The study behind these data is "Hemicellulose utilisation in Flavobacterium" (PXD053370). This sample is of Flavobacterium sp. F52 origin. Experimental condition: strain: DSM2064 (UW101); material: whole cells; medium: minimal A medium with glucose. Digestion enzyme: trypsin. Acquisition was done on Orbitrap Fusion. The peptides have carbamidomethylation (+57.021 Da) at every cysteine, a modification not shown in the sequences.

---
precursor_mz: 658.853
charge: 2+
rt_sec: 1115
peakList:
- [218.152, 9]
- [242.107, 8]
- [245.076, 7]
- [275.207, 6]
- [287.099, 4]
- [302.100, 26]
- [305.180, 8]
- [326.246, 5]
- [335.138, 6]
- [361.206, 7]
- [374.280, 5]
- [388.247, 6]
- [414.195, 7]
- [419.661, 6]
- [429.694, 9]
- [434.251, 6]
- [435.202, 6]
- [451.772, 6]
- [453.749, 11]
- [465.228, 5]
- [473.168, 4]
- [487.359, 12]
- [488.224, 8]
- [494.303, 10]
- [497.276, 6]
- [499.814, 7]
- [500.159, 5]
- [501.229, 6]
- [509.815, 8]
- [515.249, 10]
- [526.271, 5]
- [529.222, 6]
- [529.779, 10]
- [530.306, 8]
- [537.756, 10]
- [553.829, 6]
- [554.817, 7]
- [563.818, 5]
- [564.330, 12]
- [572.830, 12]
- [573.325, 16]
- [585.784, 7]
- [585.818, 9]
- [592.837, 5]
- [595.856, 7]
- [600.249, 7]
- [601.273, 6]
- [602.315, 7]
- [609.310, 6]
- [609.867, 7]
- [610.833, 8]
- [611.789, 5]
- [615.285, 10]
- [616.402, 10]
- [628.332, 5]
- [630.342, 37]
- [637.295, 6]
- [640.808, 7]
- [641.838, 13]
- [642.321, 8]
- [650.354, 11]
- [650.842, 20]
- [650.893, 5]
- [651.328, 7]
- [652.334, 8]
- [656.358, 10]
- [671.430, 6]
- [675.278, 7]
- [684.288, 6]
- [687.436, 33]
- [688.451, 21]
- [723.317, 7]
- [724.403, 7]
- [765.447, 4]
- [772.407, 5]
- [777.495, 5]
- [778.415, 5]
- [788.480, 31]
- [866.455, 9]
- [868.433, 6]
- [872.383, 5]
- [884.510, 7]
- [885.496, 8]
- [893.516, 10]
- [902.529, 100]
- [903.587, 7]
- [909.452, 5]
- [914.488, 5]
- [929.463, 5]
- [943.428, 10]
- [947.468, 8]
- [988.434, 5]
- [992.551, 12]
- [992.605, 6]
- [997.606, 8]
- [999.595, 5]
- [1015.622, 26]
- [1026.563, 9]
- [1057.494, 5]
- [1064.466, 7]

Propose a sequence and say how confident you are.
1) GDEINTAEIVKK (confidence 99%)

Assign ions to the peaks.
y2+ at 275.207; y3+ at 374.280; y4+ at 487.359; y5+ at 616.402; y6+ at 687.436; y7+ at 788.480; y8+ at 902.529; y8++ at 451.772; y9+ at 1015.622; y10++ at 572.830; y11++ at 630.342; b3+ at 302.100; b5+ at 529.222; b9+ at 943.428; y8-H2O+ at 884.510; y8-NH3+ at 885.496; y9-H2O+ at 997.606; y10-H2O++ at 563.818; y10-NH3++ at 564.330; b7-NH3+ at 684.288; a5+ at 501.229; precursor-NH3++ at 650.354

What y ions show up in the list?
y2, y3, y4, y5, y6, y7, y8, y9, y10 and y11.

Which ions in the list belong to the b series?
b3, b5 and b9.

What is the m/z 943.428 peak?
That peak, m/z 943.428, is b9+: the first 9 residues (GDEINTAEI), charge 1+.

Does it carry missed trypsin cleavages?
The chain stayed uncut after K11, which makes 1.